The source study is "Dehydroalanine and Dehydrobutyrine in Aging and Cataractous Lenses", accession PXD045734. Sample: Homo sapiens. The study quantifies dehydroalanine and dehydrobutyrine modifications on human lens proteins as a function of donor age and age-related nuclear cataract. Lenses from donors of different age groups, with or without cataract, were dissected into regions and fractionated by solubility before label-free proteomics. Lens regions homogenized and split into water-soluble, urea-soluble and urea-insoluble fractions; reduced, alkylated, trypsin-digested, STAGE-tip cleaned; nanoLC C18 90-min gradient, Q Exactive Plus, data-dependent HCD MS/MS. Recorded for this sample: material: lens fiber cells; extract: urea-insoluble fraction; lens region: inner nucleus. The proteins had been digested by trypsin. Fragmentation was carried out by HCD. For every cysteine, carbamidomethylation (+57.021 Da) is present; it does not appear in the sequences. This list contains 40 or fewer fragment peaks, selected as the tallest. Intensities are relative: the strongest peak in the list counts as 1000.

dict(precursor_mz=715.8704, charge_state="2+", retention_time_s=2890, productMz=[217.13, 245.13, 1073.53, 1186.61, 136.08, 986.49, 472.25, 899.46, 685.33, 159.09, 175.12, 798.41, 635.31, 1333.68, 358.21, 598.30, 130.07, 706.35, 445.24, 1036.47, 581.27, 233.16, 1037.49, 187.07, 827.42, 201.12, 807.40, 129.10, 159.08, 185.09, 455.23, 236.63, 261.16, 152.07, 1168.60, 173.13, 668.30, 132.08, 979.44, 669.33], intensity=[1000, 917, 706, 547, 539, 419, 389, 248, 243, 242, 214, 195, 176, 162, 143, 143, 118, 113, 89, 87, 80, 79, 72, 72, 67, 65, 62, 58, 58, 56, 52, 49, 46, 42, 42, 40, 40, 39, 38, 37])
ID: PFLSSTISPYYR (confidence 99%)
PTMs: none
Formula: C68H99N15O19
Monoisotopic mass: 1429.7242 Da
Intensity explained: 77%
Bond coverage: 9 of 11
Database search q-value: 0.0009
Protein: Alpha-crystallin A chain (CRYAA, P02489)
Location: 38-49
Precursor neutral mass: 1429.726 Da
Termini: one end was not made by the enzyme
Residues whose order the peaks leave open: P9-Y11
Ions assigned: y1 (175.12) | y4 (598.30) | y5 (685.33) | y6 (798.41) | y7 (899.46) | y8 (986.49) | y9 (1073.53) | y10 (1186.61) | y11 (1333.68) | b2 (245.13) | b3 (358.21) | b4 (445.24) | y4-NH3 (581.27) | y5-NH3 (668.30) | y10-H2O (1168.60) | a2 (217.13) | internal LS-CO (173.13) | internal SP (185.09) | internal LS (201.12) | internal FL-CO (233.16) | internal FL (261.16) | immonium Y (136.08)